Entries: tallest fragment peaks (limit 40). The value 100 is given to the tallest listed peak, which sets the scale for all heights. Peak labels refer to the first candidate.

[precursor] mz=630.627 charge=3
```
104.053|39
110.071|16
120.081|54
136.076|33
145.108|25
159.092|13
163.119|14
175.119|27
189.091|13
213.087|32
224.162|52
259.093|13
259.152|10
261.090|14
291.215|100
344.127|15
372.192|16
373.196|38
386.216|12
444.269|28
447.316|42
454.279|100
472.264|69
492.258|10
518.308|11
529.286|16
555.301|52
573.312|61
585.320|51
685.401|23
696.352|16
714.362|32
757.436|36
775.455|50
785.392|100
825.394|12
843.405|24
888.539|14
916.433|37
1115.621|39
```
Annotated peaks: y1+ (291.215), y2+ (454.279), y3+ (585.320), y4+ (714.362), y5+ (843.405), b1+ (259.152), b2+ (373.196), b3+ (472.264), b4+ (573.312), b6+ (785.392), b7+ (916.433), y4-H2O+ (696.352), y5-H2O+ (825.394), b4-H2O+ (555.301), a3+ (444.269), internal-PD (213.087), internal-EE (259.093), internal-ME (261.090), internal-PDM (344.127), immonium M (104.053), immonium Y (136.076), whole tag (145.108)
Best candidate: (itraq4)-NNVTPDMMEEMYK(itraq4) - very strong
Modified residues: an iTRAQ 4-plex tag on the N-terminus and an iTRAQ 4-plex tag on K13
Share of listed intensity explained: 66%
Bonds covered: 11 of 12
Protein: Large ribosomal subunit protein uL18 (Rpl5, P47962)
Protein's organism: Mus musculus
Residues the ladder does not order: P5-D6

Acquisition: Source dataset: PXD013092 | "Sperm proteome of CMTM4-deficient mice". Sample origin: Mus musculus. Sample details: material: sperm; itraq mix: Cmtm4 knockout and wild type. The proteins underwent trypsin digestion. Spectrometer: Q Exactive.